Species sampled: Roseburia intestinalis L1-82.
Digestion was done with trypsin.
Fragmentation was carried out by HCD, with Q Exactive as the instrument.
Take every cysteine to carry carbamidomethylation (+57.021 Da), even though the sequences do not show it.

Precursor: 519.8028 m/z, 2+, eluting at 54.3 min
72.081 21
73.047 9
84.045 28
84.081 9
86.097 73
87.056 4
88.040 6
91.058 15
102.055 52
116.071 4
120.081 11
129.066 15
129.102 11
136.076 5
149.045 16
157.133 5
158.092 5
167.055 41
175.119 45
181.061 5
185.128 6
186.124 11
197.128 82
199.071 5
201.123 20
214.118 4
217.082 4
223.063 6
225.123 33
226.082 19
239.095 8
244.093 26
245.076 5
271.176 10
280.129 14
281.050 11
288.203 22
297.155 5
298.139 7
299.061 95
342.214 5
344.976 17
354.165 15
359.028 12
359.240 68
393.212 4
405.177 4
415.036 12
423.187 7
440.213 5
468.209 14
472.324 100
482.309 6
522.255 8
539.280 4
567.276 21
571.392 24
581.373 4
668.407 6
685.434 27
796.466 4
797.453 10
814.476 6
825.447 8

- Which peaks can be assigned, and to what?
  175.119,y1
288.203,y2
359.240,y3
472.324,y4
571.392,y5
685.434,y6
814.476,y7
225.123,b2
354.165,b3
468.209,b4
567.276,b5
158.092,y1-NH3
271.176,y2-NH3
342.214,y3-NH3
668.407,y6-NH3
796.466,y7-H2O
797.453,y7-NH3
84.045,a1
197.128,a2
440.213,a4
539.280,a5
157.133,internal LA-CO
185.128,internal LA
186.124,internal NV-CO
214.118,internal NV
226.082,internal EN-H2O
244.093,internal EN
72.081,imm. V
86.097,imm. L/I
87.056,imm. N
102.055,imm. E

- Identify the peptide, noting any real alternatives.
  [Gln->pyro-Glu]-QIENVLALR
Posterior probability: 99%